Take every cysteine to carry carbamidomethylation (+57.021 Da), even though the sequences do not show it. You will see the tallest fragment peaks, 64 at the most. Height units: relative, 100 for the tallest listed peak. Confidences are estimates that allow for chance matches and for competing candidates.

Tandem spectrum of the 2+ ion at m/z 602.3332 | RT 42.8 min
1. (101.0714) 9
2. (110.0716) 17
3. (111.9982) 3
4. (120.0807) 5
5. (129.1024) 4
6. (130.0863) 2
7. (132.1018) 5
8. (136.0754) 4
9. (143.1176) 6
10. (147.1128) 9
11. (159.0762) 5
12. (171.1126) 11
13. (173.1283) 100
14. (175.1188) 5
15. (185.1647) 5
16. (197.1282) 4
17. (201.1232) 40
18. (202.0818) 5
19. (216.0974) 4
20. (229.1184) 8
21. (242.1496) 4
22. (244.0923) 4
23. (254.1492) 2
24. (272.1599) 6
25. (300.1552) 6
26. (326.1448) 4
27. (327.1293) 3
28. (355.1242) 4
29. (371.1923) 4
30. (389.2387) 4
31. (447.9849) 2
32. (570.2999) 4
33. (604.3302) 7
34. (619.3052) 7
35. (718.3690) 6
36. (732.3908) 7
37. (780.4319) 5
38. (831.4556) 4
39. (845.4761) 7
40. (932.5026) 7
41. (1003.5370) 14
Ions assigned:
101.0714  imm. Q
129.1024  y(1)-H2O
130.0863  y(1)-NH3
147.1128  y(1)
159.0762  internal-AS
173.1283  a(2)
201.1232  b(2)
216.0974  internal-NT
242.1496  internal-LQ
254.1492  b(3)-H2O
272.1599  b(3)
389.2387  y(3)
604.3302  y(5)
732.3908  y(6)
845.4761  y(7)
932.5026  y(8)
1003.5370  y(9)
ID: SLASLQNTLEK (almost certain, 99%)
Mods: none; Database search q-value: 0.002; Source protein: FHA domain containing protein (Synpcc7942_0565, Q31QS2); Measured neutral mass: 1202.652 Da; Stretches of unproven order: S1-L2, N7-T8, L9-E10

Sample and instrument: Sample source (organism): Synechococcus elongatus PCC 7942 = FACHB-805. Recorded for this sample: strain: PCC 7942; material: isolated thylakoid membranes; genotype: wild type; medium: BG11; treatment: growth light (40 µmol photons m-2 s-1); time: 14 days. Protease: trypsin. Which instrument? Q Exactive.